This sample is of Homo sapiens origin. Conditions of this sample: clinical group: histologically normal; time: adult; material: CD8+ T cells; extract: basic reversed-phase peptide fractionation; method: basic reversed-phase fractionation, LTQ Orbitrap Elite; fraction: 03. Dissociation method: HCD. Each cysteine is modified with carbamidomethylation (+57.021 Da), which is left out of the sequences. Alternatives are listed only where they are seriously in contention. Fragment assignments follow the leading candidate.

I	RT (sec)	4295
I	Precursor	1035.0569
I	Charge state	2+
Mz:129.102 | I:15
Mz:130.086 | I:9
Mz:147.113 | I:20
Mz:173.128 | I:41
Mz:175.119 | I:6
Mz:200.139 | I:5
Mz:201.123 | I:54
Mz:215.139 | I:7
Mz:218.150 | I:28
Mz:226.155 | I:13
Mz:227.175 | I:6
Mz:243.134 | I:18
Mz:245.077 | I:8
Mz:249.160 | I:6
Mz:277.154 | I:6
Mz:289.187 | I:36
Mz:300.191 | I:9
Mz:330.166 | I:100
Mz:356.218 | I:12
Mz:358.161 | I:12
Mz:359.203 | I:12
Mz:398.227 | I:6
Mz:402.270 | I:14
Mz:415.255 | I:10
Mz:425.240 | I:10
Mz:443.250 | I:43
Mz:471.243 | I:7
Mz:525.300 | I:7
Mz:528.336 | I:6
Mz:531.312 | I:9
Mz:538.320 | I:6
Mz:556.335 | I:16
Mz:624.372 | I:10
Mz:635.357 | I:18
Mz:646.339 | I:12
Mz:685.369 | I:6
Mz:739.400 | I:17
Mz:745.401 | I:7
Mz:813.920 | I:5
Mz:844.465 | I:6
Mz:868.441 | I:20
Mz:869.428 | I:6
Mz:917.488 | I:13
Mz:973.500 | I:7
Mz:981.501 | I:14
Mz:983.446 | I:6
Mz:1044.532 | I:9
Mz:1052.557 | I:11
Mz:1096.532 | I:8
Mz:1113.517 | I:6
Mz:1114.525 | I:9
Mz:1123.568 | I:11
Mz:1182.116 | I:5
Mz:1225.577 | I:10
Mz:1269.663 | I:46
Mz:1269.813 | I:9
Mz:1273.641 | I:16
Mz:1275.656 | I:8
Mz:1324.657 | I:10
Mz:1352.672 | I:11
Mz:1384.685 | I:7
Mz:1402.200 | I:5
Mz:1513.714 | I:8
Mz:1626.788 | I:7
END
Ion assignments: {"129.102": "y(1)-H2O+", "130.086": "y(1)-NH3+", "147.113": "y(1)+", "173.128": "a(2)+", "200.139": "y(2)-H2O+", "201.123": "b(2)+", "215.139": "internal LE-CO", "218.150": "y(2)+", "226.155": "internal PK", "227.175": "internal LL", "243.134": "internal LE", "245.077": "internal ED", "289.187": "y(3)+", "330.166": "b(3)+", "356.218": "internal LEL", "358.161": "internal LED", "402.270": "y(4)+", "415.255": "a(4)+", "425.240": "b(4)-H2O+", "443.250": "b(4)+", "471.243": "internal LLED", "525.300": "internal PKAEV", "528.336": "a(5)+", "531.312": "y(5)+", "538.320": "b(5)-H2O+", "556.335": "b(5)+", "624.372": "internal PKAEVV", "635.357": "y(12)++", "646.339": "y(6)+", "685.369": "b(6)+", "745.401": "y(7)+"}
ID: SLELLEDPKAEVVDEIAAK
Assignment confidence: confident
Alternative assignments: n/a
Molecular formula: C91H153N21O33; Calculated mass: 2068.0940 Da; Explained intensity: 63%; Order not shown by the fragments: S1-L2, P8-V12